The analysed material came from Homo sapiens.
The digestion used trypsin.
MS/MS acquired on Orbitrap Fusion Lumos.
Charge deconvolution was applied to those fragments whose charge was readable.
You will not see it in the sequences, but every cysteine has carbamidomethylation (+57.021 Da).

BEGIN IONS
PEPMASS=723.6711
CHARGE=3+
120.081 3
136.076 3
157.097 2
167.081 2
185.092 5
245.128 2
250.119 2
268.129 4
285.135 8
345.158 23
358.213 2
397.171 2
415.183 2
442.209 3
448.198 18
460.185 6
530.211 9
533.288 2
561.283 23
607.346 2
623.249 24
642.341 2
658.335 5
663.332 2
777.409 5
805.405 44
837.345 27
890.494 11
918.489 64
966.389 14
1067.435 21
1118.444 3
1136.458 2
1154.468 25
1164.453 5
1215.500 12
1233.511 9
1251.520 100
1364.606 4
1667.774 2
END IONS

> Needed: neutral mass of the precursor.
Neutral mass = 3 × (m/z − 1.00728) = 2167.991 Da.

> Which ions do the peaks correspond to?
y2 +CR(+10) = 345.16; y3 +D = 460.19; y4 +Y = 623.25; y6 +DV = 837.35; y7 +E = 966.39; y8 +T = 1067.44; y9 +S = 1154.47; y10 +P = 1251.52; y11 +L = 1364.61; b2 +FH = 285.14; b3 +Y = 448.20; b4 +L = 561.28; b5 +P = 658.34; b6 +F = 805.41; b7 +L = 918.49; y9-H2O = 1136.46; y10-H2O = 1233.51; a4 = 533.29; a6 = 777.41; a7 = 890.49; internal-PS-CO = 157.10; internal-PS-H2O = 167.08; internal-PS = 185.09; internal-PF = 245.13; internal-LPF = 358.21; internal-PSTE = 415.18; internal-PSTED = 530.21; imm. F = 120.08; imm. Y = 136.08

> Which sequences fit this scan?
FHYLPFLPSTEDVYDCR(+10)
Chance of being right: 99%

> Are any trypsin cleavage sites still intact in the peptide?
The peptide contains none.

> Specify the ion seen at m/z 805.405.
The ion observed at m/z 805.405 is b6. It represents the first 6 residues (FHYLPF), charge 1+.

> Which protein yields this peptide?
HLA class II histocompatibility antigen, DR alpha chain (HLA-DRA, P01903), residues 173 to 189.

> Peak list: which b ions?
b2, b3, b4, b5, b6 and b7.